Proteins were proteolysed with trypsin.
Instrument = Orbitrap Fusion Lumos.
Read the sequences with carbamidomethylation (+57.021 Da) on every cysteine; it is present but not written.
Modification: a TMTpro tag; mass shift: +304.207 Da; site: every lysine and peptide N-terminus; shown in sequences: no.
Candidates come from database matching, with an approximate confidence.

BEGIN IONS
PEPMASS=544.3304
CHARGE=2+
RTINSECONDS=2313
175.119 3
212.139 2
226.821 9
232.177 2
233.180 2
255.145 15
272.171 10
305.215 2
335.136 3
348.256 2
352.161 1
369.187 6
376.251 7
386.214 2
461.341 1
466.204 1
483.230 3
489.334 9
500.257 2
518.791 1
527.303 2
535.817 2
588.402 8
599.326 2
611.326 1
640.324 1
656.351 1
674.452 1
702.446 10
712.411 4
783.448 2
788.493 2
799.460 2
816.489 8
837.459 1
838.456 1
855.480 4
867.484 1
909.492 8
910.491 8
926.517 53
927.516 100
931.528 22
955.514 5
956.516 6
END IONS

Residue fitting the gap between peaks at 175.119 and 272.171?
The peaks are 97.052 apart, matching proline (P) with residue mass 97.053.

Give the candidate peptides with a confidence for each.
#1 ALVNNPR: 99%

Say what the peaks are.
{"175.12": "y1", "272.17": "y2", "386.21": "y3", "500.26": "y4", "599.33": "y5", "712.41": "y6", "376.25": "b1", "489.33": "b2", "588.40": "b3", "702.45": "b4", "816.49": "b5", "255.15": "y2-NH3", "369.19": "y3-NH3", "483.23": "y4-NH3", "799.46": "b5-NH3", "348.26": "a1", "461.34": "a2", "674.45": "a4", "788.49": "a5", "535.82": "precursor-NH3++", "305.22": "intact tag"}

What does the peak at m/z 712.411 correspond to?
m/z 712.411 is due to y6, that is, the last 6 residues (LVNNPR), charge 1+.

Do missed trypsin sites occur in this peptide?
No site was missed.

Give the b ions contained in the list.
b1, b2, b3, b4 and b5.

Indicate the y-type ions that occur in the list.
y1, y2, y3, y4, y5 and y6.